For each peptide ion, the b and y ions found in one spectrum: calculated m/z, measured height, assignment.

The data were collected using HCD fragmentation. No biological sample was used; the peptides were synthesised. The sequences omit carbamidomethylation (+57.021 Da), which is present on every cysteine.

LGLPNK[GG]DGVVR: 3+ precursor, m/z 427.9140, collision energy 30
171.113 10 b2
175.119 8 y1
274.187 8 y2
284.197 4 b3
373.256 3 y3
394.225 3 y6++
430.277 30 y4
451.246 4 y7++
455.243 1 b8++
499.773 100 y8++
545.304 28 y5
556.315 5 y9++
584.825 2 y10++
787.442 10 y6
901.485 12 y7
998.538 9 y8

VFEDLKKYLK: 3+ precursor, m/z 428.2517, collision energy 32
147.113 80 y1
247.144 20 b2
260.197 32 y2
396.771 23 y6++
423.260 51 y3
454.284 33 y7++
518.805 54 y8++
551.355 58 y4
592.340 100 y9++
679.450 44 y5
792.534 30 y6
907.561 53 y7
1036.604 13 y8

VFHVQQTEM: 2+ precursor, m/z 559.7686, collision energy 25
150.058 100 y1
247.144 3 b2
279.101 15 y2
370.198 7 b6++
380.149 11 y3
384.203 25 b3
420.722 25 b7++
483.271 25 b4
485.243 22 b8++
508.207 5 y4
611.330 38 b5
636.266 1 y5
739.389 62 b6
840.436 57 b7
872.393 2 y7
969.479 95 b8
1019.461 1 y8

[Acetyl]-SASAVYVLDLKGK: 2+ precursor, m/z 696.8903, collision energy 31
147.113 2 y1
201.087 7 b2
204.134 18 y2
288.119 27 b3
332.229 22 y3
359.156 92 b4
445.313 25 y4
458.225 59 b5
468.282 5 y8++
517.816 7 y9++
553.334 7 y10++
560.340 22 y5
596.850 10 y11++
621.288 17 b6
632.369 6 y12++
673.424 37 y6
720.356 9 b7
772.493 40 y7
833.440 1 b8
935.556 100 y8
1034.625 40 y9
1105.662 15 y10
1192.694 8 y11

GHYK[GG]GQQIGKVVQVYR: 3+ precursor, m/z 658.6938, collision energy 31
175.119 15 y1
195.088 75 b2
338.182 8 y2
358.151 20 b3
393.188 6 b6++
437.251 3 y3
446.274 6 y7++
457.217 19 b7++
474.785 15 y8++
513.759 10 b8++
531.327 7 y9++
565.309 23 y4
600.289 12 b4
606.318 6 b10++
655.852 15 b11++
657.310 4 b5
664.378 52 y5
687.896 35 y12++
705.386 6 b12++
763.446 50 y6
785.369 10 b6
808.965 39 y13++
890.497 100 y14++
913.427 17 b7
948.562 69 y8
1026.512 19 b8
1061.647 14 y9
1083.533 8 b9
1374.785 5 y12

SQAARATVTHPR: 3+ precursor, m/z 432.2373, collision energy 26
205.119 2 y3++
216.098 15 b2
255.643 4 y4++
272.172 6 y2
287.135 2 b3
343.683 2 b7++
409.231 6 y3
504.789 12 y9++
510.278 10 y4
512.270 1 b10++
540.307 100 y10++
604.336 4 y11++
609.347 3 y5
686.358 3 b7
785.426 2 b8
886.474 2 b9

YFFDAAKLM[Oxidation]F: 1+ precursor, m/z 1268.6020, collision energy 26
311.139 5 b2
554.301 31 y4
573.234 6 b4
625.338 17 y5
644.271 14 b5
696.375 23 y6
715.309 31 b6
811.402 5 y7
843.404 27 b7
956.488 100 b8
958.470 8 y8
1103.523 44 b9

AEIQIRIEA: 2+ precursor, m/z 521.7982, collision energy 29
201.087 100 b2
314.171 9 b3
356.211 9 b6++
421.758 24 y7++
442.230 9 b4
488.283 34 y4
601.367 65 y5
711.415 17 b6
729.425 100 y6
824.499 11 b7
842.509 79 y7
953.541 8 b8

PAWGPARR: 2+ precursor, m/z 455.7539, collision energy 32
169.097 78 b2
175.119 100 y1
250.159 6 y4++
278.669 8 y5++
355.176 18 b3
371.709 79 y6++
402.257 21 y3
407.228 51 y7++
412.198 22 b4
499.310 22 y4
556.331 54 y5
736.389 27 b7
742.411 43 y6
813.448 27 y7